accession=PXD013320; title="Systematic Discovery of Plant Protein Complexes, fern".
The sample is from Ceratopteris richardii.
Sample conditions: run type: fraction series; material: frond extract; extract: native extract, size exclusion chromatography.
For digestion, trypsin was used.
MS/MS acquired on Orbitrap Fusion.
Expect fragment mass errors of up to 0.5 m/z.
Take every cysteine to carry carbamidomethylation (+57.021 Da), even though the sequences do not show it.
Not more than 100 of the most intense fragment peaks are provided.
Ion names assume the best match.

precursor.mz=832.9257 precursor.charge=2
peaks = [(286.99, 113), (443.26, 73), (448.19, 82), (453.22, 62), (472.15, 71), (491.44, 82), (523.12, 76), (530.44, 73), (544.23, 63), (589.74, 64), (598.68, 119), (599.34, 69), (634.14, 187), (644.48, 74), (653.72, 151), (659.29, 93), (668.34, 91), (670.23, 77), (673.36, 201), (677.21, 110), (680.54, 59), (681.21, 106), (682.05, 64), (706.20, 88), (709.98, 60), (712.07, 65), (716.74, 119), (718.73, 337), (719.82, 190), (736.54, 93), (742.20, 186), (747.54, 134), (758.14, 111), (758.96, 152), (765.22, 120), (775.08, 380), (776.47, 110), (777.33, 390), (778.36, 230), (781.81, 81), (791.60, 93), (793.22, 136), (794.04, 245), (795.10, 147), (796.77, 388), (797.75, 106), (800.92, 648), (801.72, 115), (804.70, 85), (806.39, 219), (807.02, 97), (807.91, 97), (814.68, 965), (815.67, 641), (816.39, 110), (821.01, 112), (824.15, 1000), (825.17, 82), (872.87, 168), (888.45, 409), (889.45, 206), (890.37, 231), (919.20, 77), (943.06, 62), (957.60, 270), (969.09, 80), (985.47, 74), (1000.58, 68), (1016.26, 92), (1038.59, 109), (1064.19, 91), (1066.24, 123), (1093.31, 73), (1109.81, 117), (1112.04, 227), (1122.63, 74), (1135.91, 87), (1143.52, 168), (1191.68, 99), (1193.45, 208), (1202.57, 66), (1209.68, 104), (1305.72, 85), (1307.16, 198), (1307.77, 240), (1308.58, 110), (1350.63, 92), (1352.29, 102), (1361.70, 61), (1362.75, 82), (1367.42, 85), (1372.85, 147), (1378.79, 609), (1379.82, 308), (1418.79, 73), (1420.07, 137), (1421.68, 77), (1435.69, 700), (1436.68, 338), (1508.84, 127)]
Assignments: 286.99 [y3+ +GPN] | 472.15 [y5+ +NA] | 777.33 [y8+ +SM(ox)A] | 890.37 [y9+ +L] | 1143.52 [y12+ +PGV] | 776.47 [y16++] | 888.45 [b9+] | 1122.63 [b11+ +SM(ox)] | 1193.45 [b12+ +A] | 1307.77 [b13+ +N] | 1378.79 [b14+ +A] | 1435.69 [b15+ +G] | 718.73 [b15++] | 1421.68 [y15-NH3+] | 957.60 [b10-H2O+] | 1361.70 [b14-NH3+] | 1418.79 [b15-NH3+] | 824.15 [parent-H2O++] | 778.36 [y8+ M+1] | 889.45 [b9+ M+1] | 1308.58 [b13+ M+1] | 1379.82 [b14+ M+1] | 1436.68 [b15+ M+1]
Top candidate: LIHTGPGVLSM(ox)ANAGPN
Confidence: near certain, 99%
Alternatives: nothing close
Mods: oxidation on M11
Calculated monoisotopic mass: 1663.8352 Da
Precursor mass error: +1.0 ppm
Matched intensity: 37%
Backbone bonds with an ion: 9 of 16
Species: Ceratopteris richardii
Measured neutral mass: 1663.837 Da
Order not shown by the fragments: I2-G5, P6-V8, S10-M11, P16-N17